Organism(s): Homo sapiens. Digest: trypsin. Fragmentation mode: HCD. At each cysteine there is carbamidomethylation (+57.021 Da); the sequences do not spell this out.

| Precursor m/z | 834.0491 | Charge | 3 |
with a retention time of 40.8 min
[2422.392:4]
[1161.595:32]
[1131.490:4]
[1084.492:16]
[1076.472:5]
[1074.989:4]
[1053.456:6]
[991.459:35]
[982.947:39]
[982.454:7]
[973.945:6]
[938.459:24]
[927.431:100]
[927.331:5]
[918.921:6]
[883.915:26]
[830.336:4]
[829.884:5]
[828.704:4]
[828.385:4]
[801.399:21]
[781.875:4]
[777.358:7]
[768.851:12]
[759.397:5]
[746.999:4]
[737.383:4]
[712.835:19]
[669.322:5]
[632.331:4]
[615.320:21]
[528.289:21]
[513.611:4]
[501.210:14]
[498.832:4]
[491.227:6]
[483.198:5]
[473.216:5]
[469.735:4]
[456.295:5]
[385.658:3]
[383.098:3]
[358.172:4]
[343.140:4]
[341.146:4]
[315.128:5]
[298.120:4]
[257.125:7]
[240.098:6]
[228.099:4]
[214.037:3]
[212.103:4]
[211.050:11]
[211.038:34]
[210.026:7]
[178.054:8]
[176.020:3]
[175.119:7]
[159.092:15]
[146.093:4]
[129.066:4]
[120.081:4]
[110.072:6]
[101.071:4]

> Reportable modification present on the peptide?
No, none.

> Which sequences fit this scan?
ASSSWQSVNESGDQVHWSPGQAR, very strong, 99%

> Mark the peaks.
  101.071 Q immonium
  110.072 H immonium
  159.092 W immonium
  175.119 y(1)
  228.099 b(3)-H2O
  257.125 internal GQA
  315.128 b(4)-H2O
  469.735 y(8)++
  501.210 b(5)-H2O
  528.289 y(5)
  615.320 y(6)
  669.322 y(12)++
  712.835 y(13)++
  768.851 y(14)-NH3++
  777.358 y(14)++
  801.399 y(7)
  883.915 y(16)++
  918.921 y(17)-NH3++
  927.431 y(17)++
  938.459 y(8)
  982.454 y(18)-H2O++
  982.947 y(18)-NH3++
  991.459 y(18)++
  1076.472 b(10)
  1084.492 y(19)++

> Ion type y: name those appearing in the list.
y1, y5, y6, y7, y8, y12, y13, y14, y16, y17, y18 and y19.

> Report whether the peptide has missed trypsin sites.
No missed sites.

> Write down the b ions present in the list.
b10.

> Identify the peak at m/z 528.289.
The peak at m/z 528.289 is assigned to y(5), which represents the last 5 residues (PGQAR), charge 1+.